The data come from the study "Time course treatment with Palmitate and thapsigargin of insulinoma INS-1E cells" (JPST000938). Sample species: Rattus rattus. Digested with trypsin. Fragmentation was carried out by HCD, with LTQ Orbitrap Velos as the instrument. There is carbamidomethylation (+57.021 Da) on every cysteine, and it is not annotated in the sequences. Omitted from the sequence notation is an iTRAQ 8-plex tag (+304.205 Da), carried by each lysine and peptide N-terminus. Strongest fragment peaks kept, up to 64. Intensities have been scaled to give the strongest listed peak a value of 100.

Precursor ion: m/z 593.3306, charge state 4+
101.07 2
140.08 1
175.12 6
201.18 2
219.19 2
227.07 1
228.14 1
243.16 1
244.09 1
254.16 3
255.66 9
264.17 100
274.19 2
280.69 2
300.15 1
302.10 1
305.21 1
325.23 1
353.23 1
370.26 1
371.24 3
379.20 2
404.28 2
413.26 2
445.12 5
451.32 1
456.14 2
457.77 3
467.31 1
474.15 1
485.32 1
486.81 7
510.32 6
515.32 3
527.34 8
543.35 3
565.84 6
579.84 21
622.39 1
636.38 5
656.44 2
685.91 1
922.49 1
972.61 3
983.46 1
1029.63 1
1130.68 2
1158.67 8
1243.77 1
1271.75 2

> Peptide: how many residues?
Peptide length = 18 residues.

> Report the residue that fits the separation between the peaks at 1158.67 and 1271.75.
Delta = 113.08; match: leucine or isoleucine (L/I) (residue mass 113.08).

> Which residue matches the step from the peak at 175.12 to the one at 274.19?
The interval measures 99.07 and matches valine (V), residue mass 99.07.

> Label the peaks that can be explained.
- 264.17: y4++
- 579.84: b8++
- 255.66: y4-NH3++
- 1158.67: b8+
- 527.34: y4+
- 486.81: b6++
- 175.12: y1+
- 510.32: y4-NH3+
- 636.38: b9++
- 254.16: internal-PR
- 515.32: b7++
- 972.61: b6+
- 543.35: b2-NH3+
- 274.19: y2+
- 1130.68: a8+
- 280.69: b2++
- 656.44: b3-NH3+
- 413.26: y3-NH3+
- 404.28: b1+
- 1271.75: b9+
- 379.20: y6++
- 101.07: immonium Q
- 474.15: internal-QDDD
- 922.49: b14++
- 228.14: internal-VQ
- 1029.63: b7+
- 302.10: internal-N(+0.98)GE
- 300.15: internal-LAN(+0.98)
- 1243.77: a9+
- 983.46: y8-NH3+
- 244.09: internal-QD
- 305.21: intact tag
- 685.91: b10++
- 353.23: internal-PRV

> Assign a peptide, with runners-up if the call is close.
1. VRILAN(+0.98)GEIVQDDDPRVR (highly likely)

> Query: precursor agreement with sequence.
Referenced to the computed m/z of 593.3315, the error is -1.6 ppm.

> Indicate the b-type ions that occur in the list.
b1, b2, b6, b7, b8, b9, b10 and b14.

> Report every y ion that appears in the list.
y1, y2, y4 and y6.